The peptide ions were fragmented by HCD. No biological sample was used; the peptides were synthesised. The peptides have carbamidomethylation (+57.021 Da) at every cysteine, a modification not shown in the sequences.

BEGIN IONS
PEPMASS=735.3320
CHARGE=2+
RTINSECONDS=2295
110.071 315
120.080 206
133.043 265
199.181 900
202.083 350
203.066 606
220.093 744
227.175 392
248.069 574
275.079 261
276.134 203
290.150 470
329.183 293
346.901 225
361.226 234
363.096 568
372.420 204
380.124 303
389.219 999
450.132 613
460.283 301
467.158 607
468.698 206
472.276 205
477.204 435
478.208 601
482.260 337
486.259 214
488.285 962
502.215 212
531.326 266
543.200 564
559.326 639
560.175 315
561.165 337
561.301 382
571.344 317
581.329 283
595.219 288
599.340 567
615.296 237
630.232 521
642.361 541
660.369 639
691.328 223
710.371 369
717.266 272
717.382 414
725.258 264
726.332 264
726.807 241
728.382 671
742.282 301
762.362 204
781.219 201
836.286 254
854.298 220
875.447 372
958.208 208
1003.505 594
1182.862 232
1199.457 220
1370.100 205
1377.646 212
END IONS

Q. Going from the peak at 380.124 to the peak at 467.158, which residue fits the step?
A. Observed difference: 87.034. Matching residue: serine (S). Residue mass: 87.032.

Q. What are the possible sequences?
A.
1. LLGSEVEFQSCNS, probability 99%

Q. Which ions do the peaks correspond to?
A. 199.181: a2, 220.093: y2, 728.382: b7, 450.132: y4-NH3, 467.158: y4, 203.066: y2-NH3, 1003.505: b9, 248.069: SC internal, 363.096: y3-NH3, 599.340: b6, 227.175: b2, 875.447: b8, 710.371: b7-H2O, 202.083: y2-H2O, 482.260: b5-H2O, 571.344: a6, 380.124: y3, 742.282: y6, 595.219: y5, 581.329: b6-H2O, 133.043: imm(C(cam)), 725.258: y6-NH3, 726.332: precursor-H2O 2+, 275.079: CN internal, 854.298: y7-NH3, 120.080: imm(F), 276.134: FQ internal

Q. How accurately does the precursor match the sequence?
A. The calculated m/z equals 735.3325; accordingly, the error equals -0.7 ppm.